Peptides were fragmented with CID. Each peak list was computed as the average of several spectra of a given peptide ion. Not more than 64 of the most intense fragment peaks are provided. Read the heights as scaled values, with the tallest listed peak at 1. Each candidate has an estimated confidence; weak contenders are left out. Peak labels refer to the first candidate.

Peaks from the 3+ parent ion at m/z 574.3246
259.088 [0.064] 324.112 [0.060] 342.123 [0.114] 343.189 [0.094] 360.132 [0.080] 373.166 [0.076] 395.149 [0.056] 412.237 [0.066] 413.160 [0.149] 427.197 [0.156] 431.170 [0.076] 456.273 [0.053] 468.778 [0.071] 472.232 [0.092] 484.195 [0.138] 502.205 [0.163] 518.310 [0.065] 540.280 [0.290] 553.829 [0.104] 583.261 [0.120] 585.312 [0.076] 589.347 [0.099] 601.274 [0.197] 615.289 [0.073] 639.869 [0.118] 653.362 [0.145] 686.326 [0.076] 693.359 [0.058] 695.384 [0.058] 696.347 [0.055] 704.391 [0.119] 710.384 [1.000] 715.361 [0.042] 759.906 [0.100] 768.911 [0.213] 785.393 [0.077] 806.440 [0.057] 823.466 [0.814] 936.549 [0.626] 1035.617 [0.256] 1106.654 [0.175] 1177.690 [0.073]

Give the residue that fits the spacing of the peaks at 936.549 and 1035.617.
The spacing comes out at 99.068. That corresponds to valine (V), residue mass 99.068.

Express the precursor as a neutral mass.
The neutral mass is 1719.952 Da, from (m/z − 1.00728) × 3.

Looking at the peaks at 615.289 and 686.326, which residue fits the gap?
The spacing of 71.037 matches alanine (A), whose residue mass is 71.037.

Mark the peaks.
427.197 is y3 | 540.280 is y4 | 653.362 is y5 | 710.384 is y6 | 823.466 is y7 | 412.237 is y7^2 | 936.549 is y8 | 468.778 is y8^2 | 1035.617 is y9 | 518.310 is y9^2 | 1106.654 is y10 | 553.829 is y10^2 | 1177.690 is y11 | 589.347 is y11^2 | 639.869 is y12^2 | 704.391 is y13^2 | 768.911 is y14^2 | 615.289 is b6 | 686.326 is b7 | 785.393 is b8 | 693.359 is y6-17 | 806.440 is y7-17 | 695.384 is y13-18^2 | 759.906 is y14-18^2 | 259.088 is int EE | 342.123 is int EET-18 | 343.189 is int TAAV | 360.132 is int EET | 373.166 is int ETAA | 431.170 is int EETA

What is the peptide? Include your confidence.
AIEETAAVILGILHDR
Reliability: 99%
Close rivals: none in contention